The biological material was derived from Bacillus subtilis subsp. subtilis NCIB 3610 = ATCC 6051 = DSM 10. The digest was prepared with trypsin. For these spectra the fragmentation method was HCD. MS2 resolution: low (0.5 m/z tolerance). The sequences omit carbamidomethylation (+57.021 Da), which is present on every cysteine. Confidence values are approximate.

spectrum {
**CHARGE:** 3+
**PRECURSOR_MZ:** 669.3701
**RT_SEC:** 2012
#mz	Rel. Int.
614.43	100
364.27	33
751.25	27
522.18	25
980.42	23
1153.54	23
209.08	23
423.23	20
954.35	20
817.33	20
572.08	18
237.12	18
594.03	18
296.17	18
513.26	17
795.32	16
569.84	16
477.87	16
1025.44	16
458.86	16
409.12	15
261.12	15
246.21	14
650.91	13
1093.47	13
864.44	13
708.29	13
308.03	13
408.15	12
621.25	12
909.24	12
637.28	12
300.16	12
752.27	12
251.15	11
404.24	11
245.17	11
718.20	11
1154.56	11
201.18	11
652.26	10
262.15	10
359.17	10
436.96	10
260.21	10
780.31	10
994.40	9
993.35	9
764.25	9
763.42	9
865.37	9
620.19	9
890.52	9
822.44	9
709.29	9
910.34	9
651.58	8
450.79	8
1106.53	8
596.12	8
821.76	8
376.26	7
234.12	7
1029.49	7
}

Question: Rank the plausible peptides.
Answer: LIHVQDGHLEIHPIAGTR
Estimated confidence: almost certain

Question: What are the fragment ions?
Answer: 296.17 = b5²⁺ | 364.27 = b3 | 376.26 = y7²⁺ | 404.24 = y4 | 450.79 = b8²⁺ | 572.08 = b10²⁺ | 614.43 = y6 | 650.91 = y12²⁺ | 708.29 = y13²⁺ | 751.25 = y7 | 752.27 = y7+i | 763.42 = b7 | 821.76 = y15²⁺ | 864.44 = y8 | 865.37 = y8+i | 890.52 = y16²⁺ | 1106.53 = y10

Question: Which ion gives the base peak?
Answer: m/z 614.43 is assigned as y6, that is, the last 6 residues (PIAGTR), charge 1+.